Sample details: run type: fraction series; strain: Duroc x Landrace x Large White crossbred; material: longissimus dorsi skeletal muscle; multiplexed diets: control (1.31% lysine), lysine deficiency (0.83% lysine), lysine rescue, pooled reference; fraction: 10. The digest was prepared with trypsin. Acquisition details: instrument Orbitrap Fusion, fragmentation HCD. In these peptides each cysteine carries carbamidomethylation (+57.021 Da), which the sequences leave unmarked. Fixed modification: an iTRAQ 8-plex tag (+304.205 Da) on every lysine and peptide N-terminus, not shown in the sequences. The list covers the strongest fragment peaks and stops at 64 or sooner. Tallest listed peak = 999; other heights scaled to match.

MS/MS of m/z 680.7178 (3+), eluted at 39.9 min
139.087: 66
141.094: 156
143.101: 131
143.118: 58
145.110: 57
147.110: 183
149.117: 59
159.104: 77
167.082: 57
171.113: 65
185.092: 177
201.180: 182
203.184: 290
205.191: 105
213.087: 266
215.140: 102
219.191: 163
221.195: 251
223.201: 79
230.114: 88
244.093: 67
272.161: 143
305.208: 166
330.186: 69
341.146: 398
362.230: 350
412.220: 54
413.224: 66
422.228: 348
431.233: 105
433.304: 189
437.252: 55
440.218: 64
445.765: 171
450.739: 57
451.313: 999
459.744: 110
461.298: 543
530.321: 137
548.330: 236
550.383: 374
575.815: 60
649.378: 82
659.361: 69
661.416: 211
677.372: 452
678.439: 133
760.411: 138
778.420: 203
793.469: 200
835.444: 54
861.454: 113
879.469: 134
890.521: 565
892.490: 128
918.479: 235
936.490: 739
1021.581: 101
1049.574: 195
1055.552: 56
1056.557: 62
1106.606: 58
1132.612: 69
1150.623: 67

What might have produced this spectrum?
GVSETTGLTPDQVK
Chance of being right: 0.99

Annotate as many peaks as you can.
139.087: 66 ?
141.094: 156 ?
143.101: 131 ?
143.118: 58 internal GL-28
145.110: 57 ?
147.110: 183 ?
149.117: 59 ?
159.104: 77 ?
167.082: 57 ?
171.113: 65 internal GL
185.092: 177 internal PD-28
201.180: 182 ?
203.184: 290 ?
205.191: 105 ?
213.087: 266 internal PD
215.140: 102 ?
219.191: 163 ?
221.195: 251 ?
223.201: 79 ?
230.114: 88 ?
244.093: 67 internal DQ
272.161: 143 internal TGL
305.208: 166 ?
330.186: 69 ?
341.146: 398 internal PDQ
362.230: 350 b1
412.220: 54 ?
413.224: 66 ?
422.228: 348 ?
431.233: 105 ?
433.304: 189 a2
437.252: 55 y5-17^2
440.218: 64 ?
445.765: 171 y5^2
450.739: 57 ?
451.313: 999 y1
459.744: 110 ?
461.298: 543 b2
530.321: 137 b3-18
548.330: 236 b3
550.383: 374 y2
575.815: 60 ?
649.378: 82 a4
659.361: 69 b4-18
661.416: 211 y3-17
677.372: 452 b4
678.439: 133 y3
760.411: 138 b5-18
778.420: 203 b5
793.469: 200 y4
835.444: 54 ?
861.454: 113 b6-18
879.469: 134 b6
890.521: 565 y5
892.490: 128 ?
918.479: 235 b7-18
936.490: 739 b7
1021.581: 101 a8
1049.574: 195 b8
1055.552: 56 ?
1056.557: 62 ?
1106.606: 58 ?
1132.612: 69 b9-18
1150.623: 67 b9

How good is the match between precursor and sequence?
By calculation the m/z is 680.7193, which means an error of -2.2 ppm.